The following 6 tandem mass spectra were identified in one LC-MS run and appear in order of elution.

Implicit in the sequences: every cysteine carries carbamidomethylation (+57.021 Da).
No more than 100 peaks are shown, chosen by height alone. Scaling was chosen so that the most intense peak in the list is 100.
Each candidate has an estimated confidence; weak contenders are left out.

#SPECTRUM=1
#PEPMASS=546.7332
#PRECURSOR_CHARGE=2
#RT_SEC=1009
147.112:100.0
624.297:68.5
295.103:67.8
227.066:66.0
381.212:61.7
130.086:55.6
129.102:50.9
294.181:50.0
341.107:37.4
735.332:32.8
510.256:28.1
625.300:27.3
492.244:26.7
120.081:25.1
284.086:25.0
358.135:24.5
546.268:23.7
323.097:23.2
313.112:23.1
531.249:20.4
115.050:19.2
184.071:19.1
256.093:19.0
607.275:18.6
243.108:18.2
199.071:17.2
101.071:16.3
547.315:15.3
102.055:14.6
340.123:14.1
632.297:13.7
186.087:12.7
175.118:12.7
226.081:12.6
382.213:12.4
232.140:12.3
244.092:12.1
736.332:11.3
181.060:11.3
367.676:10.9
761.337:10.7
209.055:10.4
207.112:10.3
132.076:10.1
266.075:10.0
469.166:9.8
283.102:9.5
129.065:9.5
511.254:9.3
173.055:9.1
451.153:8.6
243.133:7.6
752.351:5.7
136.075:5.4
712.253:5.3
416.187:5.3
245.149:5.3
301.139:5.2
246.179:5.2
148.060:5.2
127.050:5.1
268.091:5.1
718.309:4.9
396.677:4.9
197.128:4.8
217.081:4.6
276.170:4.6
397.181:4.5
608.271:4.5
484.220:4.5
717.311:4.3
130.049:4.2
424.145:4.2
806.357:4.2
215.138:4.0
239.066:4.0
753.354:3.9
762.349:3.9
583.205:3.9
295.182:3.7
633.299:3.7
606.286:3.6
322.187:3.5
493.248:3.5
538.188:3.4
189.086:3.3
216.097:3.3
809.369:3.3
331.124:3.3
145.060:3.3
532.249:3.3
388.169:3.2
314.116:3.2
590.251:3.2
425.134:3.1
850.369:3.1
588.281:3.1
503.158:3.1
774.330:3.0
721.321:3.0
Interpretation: [-17.0265]-QDGGQNESFK
How sure: near certain, 99%
Theoretical neutral mass: 1091.4520 Da
Matched intensity: 72%
Protein match: Probable ATP-dependent RNA helicase DDX46 (DDX46, Q7L014)
Neutral mass: 1091.452 Da
Residues whose order the peaks leave open: Q1-D2
Assignments:
147.112: y1 +K
294.181: y2 +F
381.212: y3 +S
510.256: y4 +E
624.297: y5 +N
752.351: y6 +Q
809.369: y7 +G
227.066: b2 +[-17.0265]-QD
284.086: b3 +G
341.107: b4 +G
469.166: b5 +Q
583.205: b6 +N
712.253: b7 +E
129.102: y1-18
130.086: y1-17
276.170: y2-18
492.244: y4-18
606.286: y5-18
607.275: y5-17
735.332: y6-17
367.676: y6-18^2
396.677: y7-17^2
209.055: b2-18
266.075: b3-18
323.097: b4-18
451.153: b5-18
199.071: a2
256.093: a3
313.112: a4
115.050: internal GG
145.060: internal DG-28
173.055: internal DG
186.087: internal GQ
189.086: internal ES-28
216.097: internal NE-28
217.081: internal ES
226.081: internal NE-18
243.108: internal QN
244.092: internal NE
331.124: internal NES
358.135: internal DGGQ
101.071: imm Q
102.055: imm E
120.081: imm F
295.182: y2+i
314.116: a4+i
382.213: y3+i
397.181: y7-17^2+i
493.248: y4-18+i
625.300: y5+i
736.332: y6-17+i
753.354: y6+i

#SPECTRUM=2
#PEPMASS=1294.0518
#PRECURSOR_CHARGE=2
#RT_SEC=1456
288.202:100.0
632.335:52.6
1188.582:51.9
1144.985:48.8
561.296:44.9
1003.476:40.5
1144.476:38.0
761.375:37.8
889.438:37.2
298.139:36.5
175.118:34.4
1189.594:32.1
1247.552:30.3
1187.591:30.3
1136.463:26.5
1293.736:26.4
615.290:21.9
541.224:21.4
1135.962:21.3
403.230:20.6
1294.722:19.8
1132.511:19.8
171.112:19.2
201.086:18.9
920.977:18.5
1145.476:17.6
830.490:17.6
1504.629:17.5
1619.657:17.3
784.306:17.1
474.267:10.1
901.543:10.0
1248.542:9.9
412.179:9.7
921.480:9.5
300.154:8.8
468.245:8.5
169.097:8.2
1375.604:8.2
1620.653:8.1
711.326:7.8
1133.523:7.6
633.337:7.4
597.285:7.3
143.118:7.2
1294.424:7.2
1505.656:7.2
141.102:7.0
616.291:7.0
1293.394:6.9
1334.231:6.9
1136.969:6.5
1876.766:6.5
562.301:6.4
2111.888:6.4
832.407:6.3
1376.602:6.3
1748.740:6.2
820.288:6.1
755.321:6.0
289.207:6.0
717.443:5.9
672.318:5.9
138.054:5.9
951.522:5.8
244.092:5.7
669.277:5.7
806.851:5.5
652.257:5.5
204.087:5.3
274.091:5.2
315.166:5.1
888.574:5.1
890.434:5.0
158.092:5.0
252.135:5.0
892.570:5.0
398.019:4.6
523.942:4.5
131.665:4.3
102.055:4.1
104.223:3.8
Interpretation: VAEPAENEQDEQDENGAEASADLR
How sure: near certain, 99%
Theoretical neutral mass: 2586.0954 Da
Matched intensity: 67%
Protein match: Moesin (MSN, P26038)
Neutral mass: 2586.089 Da
Residues whose order the peaks leave open: V1-A2, P4-A5, E8-Q9
Assignments:
175.118: y1 +R
288.202: y2 +L
403.230: y3 +D
474.267: y4 +A
561.296: y5 +S
632.335: y6 +A
761.375: y7 +E
832.407: y8 +A
889.438: y9 +G
1003.476: y10 +N
1132.511: y11 +E
1247.552: y12 +D
1375.604: y13 +Q
1504.629: y14 +E
1619.657: y15 +D
1876.766: y17 +EQ
1144.476: y21^2
171.112: b2 +VA
300.154: b3 +E
468.245: b5 +PA
597.285: b6 +E
711.326: b7 +N
158.092: y1-17
1135.962: y21-17^2
143.118: a2
141.102: internal PA-28
169.097: internal PA
201.086: internal AE
244.092: internal EN
298.139: internal AEP
412.179: internal PAEN
541.224: internal PAENE
669.277: internal PAENEQ
102.055: imm E
289.207: y2+i
562.301: y5+i
633.337: y6+i
890.434: y9+i
1133.523: y11+i
1136.463: y21-17^2+i
1136.969: y21-17^2+2i
1144.985: y21^2+i
1376.602: y13+i
1620.653: y15+i

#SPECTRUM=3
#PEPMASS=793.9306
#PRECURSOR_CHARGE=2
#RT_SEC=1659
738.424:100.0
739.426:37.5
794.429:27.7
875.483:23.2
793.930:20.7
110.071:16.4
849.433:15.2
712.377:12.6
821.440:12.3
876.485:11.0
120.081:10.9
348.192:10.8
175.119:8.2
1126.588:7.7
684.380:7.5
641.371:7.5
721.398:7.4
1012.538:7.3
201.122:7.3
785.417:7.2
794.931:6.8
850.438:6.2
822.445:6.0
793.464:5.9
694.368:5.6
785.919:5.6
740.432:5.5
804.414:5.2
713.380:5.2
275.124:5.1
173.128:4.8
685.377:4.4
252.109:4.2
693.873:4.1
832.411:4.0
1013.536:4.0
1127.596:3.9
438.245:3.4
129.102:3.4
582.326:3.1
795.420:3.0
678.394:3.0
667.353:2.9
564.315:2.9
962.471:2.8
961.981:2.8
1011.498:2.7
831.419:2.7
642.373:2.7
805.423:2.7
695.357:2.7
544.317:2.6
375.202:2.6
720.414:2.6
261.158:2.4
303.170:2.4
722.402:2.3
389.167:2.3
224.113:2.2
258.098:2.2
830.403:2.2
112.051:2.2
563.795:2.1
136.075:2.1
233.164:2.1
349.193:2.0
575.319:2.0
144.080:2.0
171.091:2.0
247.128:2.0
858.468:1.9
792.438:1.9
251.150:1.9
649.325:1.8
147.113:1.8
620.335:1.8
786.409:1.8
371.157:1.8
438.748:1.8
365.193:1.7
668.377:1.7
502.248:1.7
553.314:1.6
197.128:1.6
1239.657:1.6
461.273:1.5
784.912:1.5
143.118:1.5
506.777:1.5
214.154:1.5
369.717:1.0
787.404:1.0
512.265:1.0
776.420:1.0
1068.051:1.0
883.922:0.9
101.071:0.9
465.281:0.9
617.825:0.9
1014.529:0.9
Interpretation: SLFINHHPPGQIAR
How sure: near certain, 99%
Theoretical neutral mass: 1585.8477 Da
Matched intensity: 86%
Protein match: Cyclin-Y (CCNY, Q8ND76)
Neutral mass: 1585.847 Da
Residues whose order the peaks leave open: S1-L2, G10-A13
Assignments:
175.119: y1 +R
544.317: y5
641.371: y6 +P
738.424: y7 +P
369.717: y7^2
875.483: y8 +H
438.245: y8^2
1012.538: y9 +H
506.777: y9^2
1126.588: y10 +N
563.795: y10^2
1239.657: y11 +I
620.335: y11^2
693.873: y12^2 +F
201.122: b2 +SL
348.192: b3 +F
461.273: b4 +I
575.319: b5 +N
712.377: b6 +H
849.433: b7 +H
721.398: y7-17
858.468: y8-17
694.368: b6-18
695.357: b6-17
831.419: b7-18
832.411: b7-17
173.128: a2
684.380: a6
821.440: a7
784.912: prec-18^2
785.417: prec-17^2
793.930: prec^2
224.113: internal NH-28
233.164: internal LF-28
247.128: internal HH-28
252.109: internal NH
261.158: internal LF
275.124: internal HH
365.193: internal INH
375.202: internal FIN
389.167: internal NHH
502.248: internal INHH
564.315: internal PPGQIA
101.071: imm Q
110.071: imm H
120.081: imm F
349.193: b3+i
438.748: y8^2+i
642.373: y6+i
685.377: a6+i
713.380: b6+i
722.402: y7-17+i
739.426: y7+i
740.432: y7+2i
785.919: prec-17^2+i
794.429: prec^2+i
794.931: prec^2+2i
822.445: a7+i
850.438: b7+i
876.485: y8+i
1013.536: y9+i
1127.596: y10+i

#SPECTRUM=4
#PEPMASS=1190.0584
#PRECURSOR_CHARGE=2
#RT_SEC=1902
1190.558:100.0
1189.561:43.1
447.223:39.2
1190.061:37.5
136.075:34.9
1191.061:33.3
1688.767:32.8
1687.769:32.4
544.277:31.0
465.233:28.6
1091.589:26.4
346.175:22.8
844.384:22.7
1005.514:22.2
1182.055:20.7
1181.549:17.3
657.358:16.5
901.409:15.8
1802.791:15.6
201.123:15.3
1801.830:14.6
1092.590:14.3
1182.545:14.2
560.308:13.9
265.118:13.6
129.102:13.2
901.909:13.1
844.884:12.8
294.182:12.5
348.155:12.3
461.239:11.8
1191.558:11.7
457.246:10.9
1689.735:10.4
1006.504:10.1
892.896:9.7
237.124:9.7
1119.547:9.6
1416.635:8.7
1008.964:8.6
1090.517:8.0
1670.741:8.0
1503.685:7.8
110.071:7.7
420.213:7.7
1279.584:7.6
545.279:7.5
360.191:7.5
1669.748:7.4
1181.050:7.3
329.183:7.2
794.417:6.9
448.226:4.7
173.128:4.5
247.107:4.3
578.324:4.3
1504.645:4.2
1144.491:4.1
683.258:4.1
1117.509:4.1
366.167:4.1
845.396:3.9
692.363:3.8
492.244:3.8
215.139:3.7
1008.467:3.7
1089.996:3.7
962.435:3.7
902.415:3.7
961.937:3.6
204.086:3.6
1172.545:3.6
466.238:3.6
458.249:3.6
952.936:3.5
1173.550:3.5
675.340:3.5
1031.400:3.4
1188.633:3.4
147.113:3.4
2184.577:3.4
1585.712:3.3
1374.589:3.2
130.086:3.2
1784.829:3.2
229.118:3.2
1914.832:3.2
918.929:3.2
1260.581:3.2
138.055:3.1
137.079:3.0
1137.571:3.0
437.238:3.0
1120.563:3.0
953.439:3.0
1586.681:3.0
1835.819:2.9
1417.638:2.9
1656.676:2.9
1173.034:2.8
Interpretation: VTYTINPSSHCNPNHLSYFK
How sure: near certain, 99%
Theoretical neutral mass: 2378.1114 Da
Matched intensity: 79%
Protein match: E3 ubiquitin-protein ligase HUWE1 (HUWE1, Q7Z6Z7)
Neutral mass: 2378.102 Da
Residues whose order the peaks leave open: V1-T2, P7-S8, P13-N14
Assignments:
147.113: y1 +K
294.182: y2 +F
457.246: y3 +Y
544.277: y4 +S
657.358: y5 +L
794.417: y6 +H
1005.514: y8 +PN
1119.547: y9 +N
1279.584: y10 +C
1416.635: y11 +H
1503.685: y12 +S
1687.769: y14 +PS
844.384: y14^2
1801.830: y15 +N
901.409: y15^2
1008.467: y17^2 +TI
1089.996: y18^2 +Y
201.123: b2 +VT
465.233: b4 +YT
578.324: b5 +I
692.363: b6 +N
1260.581: b11
1374.589: b12 +N
1585.712: b14 +PN
1835.819: b16 +HL
961.937: b17^2 +S
129.102: y1-18
130.086: y1-17
1669.748: y14-18
892.896: y15-17^2
346.175: b3-18
447.223: b4-18
560.308: b5-18
675.340: b6-17
952.936: b17-18^2
173.128: a2
437.238: a4
1181.050: prec-18^2
1181.549: prec-17^2
1190.061: prec^2
215.139: internal TI
237.124: internal TY-28
247.107: internal TY-18
265.118: internal TY
329.183: internal TIN
348.155: internal TYT-18
366.167: internal TYT
492.244: internal YTIN
683.258: internal PSSHCN
110.071: imm H
136.075: imm Y
137.079: imm Y+i
448.226: b4-18+i
458.249: y3+i
466.238: b4+i
545.279: y4+i
844.884: y14^2+i
901.909: y15^2+i
902.415: y15^2+2i
953.439: b17-18^2+i
962.435: b17^2+i
1008.964: y17^2+i
1182.055: prec-17^2+i
1190.558: prec^2+i
1191.061: prec^2+2i
1191.558: prec^2+3i
1417.638: y11+i
1670.741: y14-18+i
1688.767: y14+i

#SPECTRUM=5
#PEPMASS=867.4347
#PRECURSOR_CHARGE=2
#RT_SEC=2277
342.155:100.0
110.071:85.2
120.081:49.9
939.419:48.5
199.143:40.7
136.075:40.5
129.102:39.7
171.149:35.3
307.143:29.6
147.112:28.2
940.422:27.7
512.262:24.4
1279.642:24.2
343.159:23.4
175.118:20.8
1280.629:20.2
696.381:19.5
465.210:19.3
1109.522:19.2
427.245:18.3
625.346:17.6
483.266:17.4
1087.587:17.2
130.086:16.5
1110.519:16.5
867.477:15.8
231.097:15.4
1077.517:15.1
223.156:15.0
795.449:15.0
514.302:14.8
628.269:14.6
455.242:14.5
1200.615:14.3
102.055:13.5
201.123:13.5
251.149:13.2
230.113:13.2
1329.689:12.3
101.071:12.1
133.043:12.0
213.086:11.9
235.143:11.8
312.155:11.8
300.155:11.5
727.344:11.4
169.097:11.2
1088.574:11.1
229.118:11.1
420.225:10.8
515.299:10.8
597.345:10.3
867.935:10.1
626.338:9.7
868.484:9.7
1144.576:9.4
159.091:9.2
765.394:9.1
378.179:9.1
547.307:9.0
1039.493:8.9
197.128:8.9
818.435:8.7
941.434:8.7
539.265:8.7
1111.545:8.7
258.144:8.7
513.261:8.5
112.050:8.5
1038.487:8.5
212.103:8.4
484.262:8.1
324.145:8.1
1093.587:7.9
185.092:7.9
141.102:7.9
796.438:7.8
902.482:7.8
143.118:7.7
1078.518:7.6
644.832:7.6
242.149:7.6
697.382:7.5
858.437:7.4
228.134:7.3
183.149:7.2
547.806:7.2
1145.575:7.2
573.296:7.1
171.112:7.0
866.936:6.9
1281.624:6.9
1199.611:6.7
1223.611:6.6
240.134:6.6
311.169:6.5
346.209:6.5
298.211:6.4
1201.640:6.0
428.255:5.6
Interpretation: FGHIGIAVPDVYSACK
How sure: near certain, 99%
Theoretical neutral mass: 1732.8607 Da
Matched intensity: 60%
Protein match: Lactoylglutathione lyase (GLO1, Q04760)
Neutral mass: 1732.855 Da
Residues whose order the peaks leave open: F1-G2, P9-D10
Assignments:
147.112: y1 +K
307.143: y2 +C
378.179: y3 +A
465.210: y4 +S
628.269: y5 +Y
727.344: y6 +V
939.419: y8 +PD
1038.487: y9 +V
1109.522: y10 +A
1279.642: y12 +GI
765.394: y14^2 +HI
342.155: b3 +FGH
455.242: b4 +I
512.262: b5 +G
625.346: b6 +I
696.381: b7 +A
795.449: b8 +V
129.102: y1-18
130.086: y1-17
324.145: b3-18
1088.574: b11-18
626.338: b12-18^2
427.245: a4
484.262: a5
597.345: a6
858.437: prec-18^2
143.118: internal IG-28
171.112: internal IG
185.092: internal PD-28
197.128: internal VP
213.086: internal PD
223.156: internal HI-28
242.149: internal GIA
251.149: internal HI
312.155: internal VPD
110.071: imm H
120.081: imm F
133.043: imm C(cam)
136.075: imm Y
343.159: b3+i
513.261: b5+i
697.382: b7+i
940.422: y8+i
1039.493: y9+i
1110.519: y10+i

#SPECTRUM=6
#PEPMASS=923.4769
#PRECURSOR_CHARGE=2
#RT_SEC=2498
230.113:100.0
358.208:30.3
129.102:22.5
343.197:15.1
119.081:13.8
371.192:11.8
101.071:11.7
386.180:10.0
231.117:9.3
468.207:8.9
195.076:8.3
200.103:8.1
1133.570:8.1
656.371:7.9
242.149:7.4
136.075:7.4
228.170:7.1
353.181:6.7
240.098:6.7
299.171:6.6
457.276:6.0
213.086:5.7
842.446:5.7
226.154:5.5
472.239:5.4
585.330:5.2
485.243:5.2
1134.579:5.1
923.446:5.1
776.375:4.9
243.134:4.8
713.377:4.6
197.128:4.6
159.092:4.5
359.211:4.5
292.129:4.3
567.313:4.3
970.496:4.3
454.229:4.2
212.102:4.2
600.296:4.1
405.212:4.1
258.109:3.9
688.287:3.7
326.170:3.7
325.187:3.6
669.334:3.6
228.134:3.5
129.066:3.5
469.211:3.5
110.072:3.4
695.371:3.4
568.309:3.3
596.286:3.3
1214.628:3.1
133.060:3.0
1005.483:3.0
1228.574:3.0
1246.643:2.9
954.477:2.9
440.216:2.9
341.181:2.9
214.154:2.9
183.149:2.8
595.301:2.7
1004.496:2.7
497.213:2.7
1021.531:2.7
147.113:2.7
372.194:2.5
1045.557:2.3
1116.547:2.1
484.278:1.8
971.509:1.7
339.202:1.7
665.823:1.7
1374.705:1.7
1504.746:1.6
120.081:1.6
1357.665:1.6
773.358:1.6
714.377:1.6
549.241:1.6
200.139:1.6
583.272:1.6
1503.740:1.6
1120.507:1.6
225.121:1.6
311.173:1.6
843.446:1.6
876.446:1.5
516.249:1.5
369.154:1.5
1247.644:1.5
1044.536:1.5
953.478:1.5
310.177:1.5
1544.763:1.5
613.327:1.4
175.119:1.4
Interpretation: TQLEQLYQWAQVKPN
How sure: near certain, 99%
Theoretical neutral mass: 1844.9421 Da
Matched intensity: 73%
Protein match: Glutamate--cysteine ligase regulatory subunit (GCLM, P48507)
Neutral mass: 1844.939 Da
Residues whose order the peaks leave open: T1-Q2, K13-P14
Assignments:
133.060: y1 +N
358.208: y3 +KP
457.276: y4 +V
585.330: y5 +Q
656.371: y6 +A
842.446: y7 +W
970.496: y8 +Q
1133.570: y9 +Y
1246.643: y10 +L
1374.705: y11 +Q
1503.740: y12 +E
230.113: b2 +TQ
343.197: b3 +L
472.239: b4 +E
600.296: b5 +Q
713.377: b6 +L
876.446: b7 +Y
1004.496: b8 +Q
341.181: y3-17
568.309: y5-17
953.478: y8-17
1116.547: y9-17
1357.665: y11-17
212.102: b2-18
213.086: b2-17
325.187: b3-18
326.170: b3-17
454.229: b4-18
583.272: b5-17
695.371: b6-18
200.103: internal AQ
200.139: internal QV-28
214.154: internal QL-28
225.121: internal LE-18
226.154: internal KP
228.134: internal QV
228.170: internal VK
240.098: internal EQ-18
242.149: internal QL
243.134: internal LE
258.109: internal EQ
292.129: internal YQ
299.171: internal AQV
353.181: internal QLE-18
371.192: internal QLE
386.180: internal QWA
405.212: internal QLY
484.278: internal LEQL
549.241: internal YQWA
101.071: imm Q
136.075: imm Y
159.092: imm W
231.117: b2+i
359.211: y3+i
372.194: internal QLE+i
714.377: b6+i
843.446: y7+i
1134.579: y9+i
1247.644: y10+i
1504.746: y12+i

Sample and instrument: Sample source (organism): Homo sapiens. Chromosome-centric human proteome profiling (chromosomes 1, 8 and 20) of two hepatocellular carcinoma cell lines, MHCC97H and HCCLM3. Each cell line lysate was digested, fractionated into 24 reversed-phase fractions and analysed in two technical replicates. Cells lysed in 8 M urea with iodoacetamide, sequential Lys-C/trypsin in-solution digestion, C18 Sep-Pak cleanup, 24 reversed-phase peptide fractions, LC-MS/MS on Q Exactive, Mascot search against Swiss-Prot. Spectra were acquired by HCD fragmentation.